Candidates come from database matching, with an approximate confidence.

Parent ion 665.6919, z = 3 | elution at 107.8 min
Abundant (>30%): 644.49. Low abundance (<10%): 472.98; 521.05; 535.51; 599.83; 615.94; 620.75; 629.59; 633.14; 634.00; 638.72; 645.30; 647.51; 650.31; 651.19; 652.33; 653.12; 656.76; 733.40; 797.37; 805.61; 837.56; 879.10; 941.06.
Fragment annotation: 599.83 -> b(9)^2
Peptide: (tmt)-RLGIGQSQEM(ox)NTLFR (confidence 90%)
Modifications: a TMT 6/10/11-plex tag on the N-terminus and oxidation on M10 | Chemical formula: C82[13C]4H144N25[15N]O26S | Calculated monoisotopic mass: 1994.0570 Da | Matched intensity: 2% | Bond coverage: 1 of 14 | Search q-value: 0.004 | Observed mass: 1994.054 Da | Order not fixed by the main ion series: R1-E9, M10-R15

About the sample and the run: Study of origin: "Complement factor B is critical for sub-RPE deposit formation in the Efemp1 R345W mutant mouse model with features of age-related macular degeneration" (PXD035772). The material is from Mus musculus. The proteins had been digested by trypsin. The spectra come from Orbitrap Fusion Lumos, and fragmentation was by CID. Fragments were measured at unit resolution, so match them within 0.5 m/z.